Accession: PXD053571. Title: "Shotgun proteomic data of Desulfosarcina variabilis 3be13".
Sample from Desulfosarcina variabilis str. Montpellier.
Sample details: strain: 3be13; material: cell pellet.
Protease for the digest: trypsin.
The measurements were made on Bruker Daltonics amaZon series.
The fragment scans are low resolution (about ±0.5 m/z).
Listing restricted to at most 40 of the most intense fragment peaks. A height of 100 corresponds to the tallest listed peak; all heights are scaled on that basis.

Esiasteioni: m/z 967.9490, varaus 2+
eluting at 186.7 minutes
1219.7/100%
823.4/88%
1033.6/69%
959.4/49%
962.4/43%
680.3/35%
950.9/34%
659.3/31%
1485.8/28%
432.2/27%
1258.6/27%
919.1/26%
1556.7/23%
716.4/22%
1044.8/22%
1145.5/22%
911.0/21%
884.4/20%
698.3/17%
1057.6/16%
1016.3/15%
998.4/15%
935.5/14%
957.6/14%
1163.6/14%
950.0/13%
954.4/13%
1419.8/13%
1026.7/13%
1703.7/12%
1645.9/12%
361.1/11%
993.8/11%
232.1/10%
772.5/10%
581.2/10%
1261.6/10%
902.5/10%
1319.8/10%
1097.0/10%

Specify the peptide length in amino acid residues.
Residue count: 16.

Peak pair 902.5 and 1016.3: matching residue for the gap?
gap=113.8; residue=asparagine (N); residue mass=114.0

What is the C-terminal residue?
Arginine, R.

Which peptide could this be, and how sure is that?
EC[Carbamidomethyl]PETVWNFINLAEGR
Reliability: 0.99

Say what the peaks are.
y2+ at 232.1, y3+ at 361.1, y4+ at 432.2, y6+ at 659.3, y7+ at 772.5, y9+ at 1033.6, y10+ at 1219.7, y12+ at 1419.8, y14+ at 1645.9, y14++ at 823.4, b6+ at 716.4, b7+ at 902.5, b8+ at 1016.3, b9+ at 1163.6, b14+ at 1703.7, b6-H2O+ at 698.3, b7-H2O+ at 884.4, b8-H2O+ at 998.4, b9-H2O+ at 1145.5, b10-H2O+ at 1258.6, b12-H2O+ at 1485.8, b13-H2O+ at 1556.7, precursor-H2O++ at 959.4

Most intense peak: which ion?
Identity of m/z 1219.7: y10+ - the last 10 residues (WNFINLAEGR), charge 1+.

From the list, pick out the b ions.
b6, b7, b8, b9 and b14.

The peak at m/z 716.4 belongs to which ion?
The peak at m/z 716.4 comes from b6+, that is, the first 6 residues (ECPETV), charge 1+.

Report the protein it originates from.
Peptidyl-prolyl cis-trans isomerase (DSCO28_11370, A0A5K7ZI75, Desulfosarcina ovata), residues 34 to 49; it is shared, with other genes numbering 1.